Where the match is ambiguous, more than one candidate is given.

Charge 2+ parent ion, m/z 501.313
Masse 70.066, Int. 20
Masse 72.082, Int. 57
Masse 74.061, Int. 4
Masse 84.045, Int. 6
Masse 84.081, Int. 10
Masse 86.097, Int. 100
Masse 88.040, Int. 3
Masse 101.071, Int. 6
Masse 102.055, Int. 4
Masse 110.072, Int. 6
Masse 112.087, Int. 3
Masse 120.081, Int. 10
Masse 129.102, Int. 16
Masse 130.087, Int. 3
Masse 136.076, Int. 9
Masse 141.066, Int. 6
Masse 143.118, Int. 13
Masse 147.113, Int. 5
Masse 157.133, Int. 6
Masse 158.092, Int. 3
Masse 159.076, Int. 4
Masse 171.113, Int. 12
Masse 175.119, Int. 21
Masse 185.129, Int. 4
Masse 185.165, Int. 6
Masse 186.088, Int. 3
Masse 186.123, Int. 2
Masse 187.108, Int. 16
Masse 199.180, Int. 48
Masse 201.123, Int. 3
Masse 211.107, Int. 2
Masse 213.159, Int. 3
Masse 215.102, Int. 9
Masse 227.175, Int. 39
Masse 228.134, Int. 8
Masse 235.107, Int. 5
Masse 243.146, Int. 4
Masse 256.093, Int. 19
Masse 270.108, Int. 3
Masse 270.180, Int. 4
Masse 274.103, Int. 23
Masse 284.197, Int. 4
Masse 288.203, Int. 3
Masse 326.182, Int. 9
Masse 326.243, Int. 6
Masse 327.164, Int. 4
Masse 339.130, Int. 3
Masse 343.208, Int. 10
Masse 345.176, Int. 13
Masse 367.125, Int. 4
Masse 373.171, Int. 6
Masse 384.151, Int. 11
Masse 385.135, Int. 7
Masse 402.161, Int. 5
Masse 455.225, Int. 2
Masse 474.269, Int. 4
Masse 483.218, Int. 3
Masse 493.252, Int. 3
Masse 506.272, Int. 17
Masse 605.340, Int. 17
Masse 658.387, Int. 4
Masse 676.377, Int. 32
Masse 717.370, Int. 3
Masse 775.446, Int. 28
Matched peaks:
y1 175.12
y3 343.21
y4 506.27
y5 605.34
y6 676.38
y7 775.45
b2 227.18
b3 326.24
y1-17 158.09
y3-17 326.18
a2 199.18
int VA-28 143.12
int VA 171.11
int LV-28 185.17
int LV 213.16
int VAV 270.18
int LVA 284.20
immonium P 70.07
immonium V 72.08
immonium L/I 86.10
immonium R-17 112.09
immonium Y 136.08
Candidate: LLVAVYPAR (almost certain)
PTMs: none | Calculated monoisotopic mass: 1000.6070 Da | Explained intensity: 63% | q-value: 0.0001 | Observed mass: 1000.611 Da | Order not shown by the fragments: P7-A8

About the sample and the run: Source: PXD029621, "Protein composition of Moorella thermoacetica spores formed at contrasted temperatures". The sample under study is from Moorella thermoacetica ATCC 39073. Conditions of this sample: strain: ATCC 39073; material: spores; treatment: sporulation at 55 °C; medium: meat liver agar; extract: total spore protein extract. Proteins were proteolysed with trypsin. The spectra come from Exactive Plus, and fragmentation was by HCD.